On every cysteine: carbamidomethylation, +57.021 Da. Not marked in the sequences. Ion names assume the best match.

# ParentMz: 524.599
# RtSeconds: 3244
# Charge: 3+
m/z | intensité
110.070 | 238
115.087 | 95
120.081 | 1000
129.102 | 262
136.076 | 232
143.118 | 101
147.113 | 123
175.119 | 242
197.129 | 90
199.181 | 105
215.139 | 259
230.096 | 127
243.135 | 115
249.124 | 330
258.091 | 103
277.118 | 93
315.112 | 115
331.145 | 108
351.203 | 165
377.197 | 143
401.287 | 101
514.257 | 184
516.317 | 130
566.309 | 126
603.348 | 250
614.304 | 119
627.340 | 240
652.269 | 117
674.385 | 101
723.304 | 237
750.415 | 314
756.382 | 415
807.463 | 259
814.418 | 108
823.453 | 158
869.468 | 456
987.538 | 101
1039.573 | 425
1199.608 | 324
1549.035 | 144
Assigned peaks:
120.081,imm F
750.415,y(6)
603.348,y(5)
175.119,y(1)
110.070,imm H
723.304,b(8)
516.317,y(4)
652.269,b(7)
401.287,y(3)
Putative IDs:
1) DVHAGDGAVFSDIIR [99%]
Modifications: none
Formula: C68H106N20O23
Calculated monoisotopic mass: 1570.7740 Da
Matched intensity: 31%
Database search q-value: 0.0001
Protein: SAF domain protein (FUT82_11785, A0A0B7H211)
Observed mass: 1570.775 Da

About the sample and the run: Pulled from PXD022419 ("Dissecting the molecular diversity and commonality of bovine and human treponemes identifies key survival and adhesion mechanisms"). Sample details: organism: Treponema phagedenis; material: cell pellet. Protease: trypsin. Acquisition instrument: Q Exactive.